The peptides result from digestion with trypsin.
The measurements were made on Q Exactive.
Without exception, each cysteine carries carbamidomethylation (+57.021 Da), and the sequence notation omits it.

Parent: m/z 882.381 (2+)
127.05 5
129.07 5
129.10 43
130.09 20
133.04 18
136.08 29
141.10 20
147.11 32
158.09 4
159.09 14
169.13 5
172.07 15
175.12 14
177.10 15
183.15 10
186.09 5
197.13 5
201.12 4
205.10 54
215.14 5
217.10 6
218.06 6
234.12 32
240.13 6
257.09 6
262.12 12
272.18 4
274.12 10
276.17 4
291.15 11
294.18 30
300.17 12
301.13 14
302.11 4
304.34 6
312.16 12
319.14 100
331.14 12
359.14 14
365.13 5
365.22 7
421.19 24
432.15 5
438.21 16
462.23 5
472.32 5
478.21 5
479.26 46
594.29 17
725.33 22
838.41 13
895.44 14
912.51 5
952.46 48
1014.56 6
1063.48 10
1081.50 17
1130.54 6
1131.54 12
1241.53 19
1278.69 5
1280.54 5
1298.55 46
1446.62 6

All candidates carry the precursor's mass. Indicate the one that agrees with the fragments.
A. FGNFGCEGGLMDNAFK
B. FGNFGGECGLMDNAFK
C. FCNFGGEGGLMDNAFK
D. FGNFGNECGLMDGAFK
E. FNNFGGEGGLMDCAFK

Answer: A
Matching the b and y ions to the spectrum gives 14 for A, 12 for B, 10 for C, 8 for D and 5 for E.

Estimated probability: 99%
Fragment annotation: 129.10 is y1-H2O | 130.09 is y1-NH3 | 133.04 is immonium C(cam) | 147.11 is y1 | 158.09 is internal NA-CO | 172.07 is internal GN | 177.10 is a2 | 186.09 is internal NA | 205.10 is b2 | 218.06 is internal GC | 234.12 is internal NF-CO | 262.12 is internal NF | 276.17 is y2-H2O | 291.15 is a3 | 294.18 is y2 | 301.13 is b3-H2O | 302.11 is b3-NH3 | 319.14 is b3 | 365.13 is internal FGC | 365.22 is y3 | 432.15 is internal MDNA | 462.23 is y4-NH3 | 479.26 is y4 | 594.29 is y5 | 725.33 is y6 | 838.41 is y7 | 895.44 is y8 | 952.46 is y9 | 1063.48 is y10-H2O | 1081.50 is y10 | 1241.53 is y11 | 1280.54 is y12-H2O | 1298.55 is y12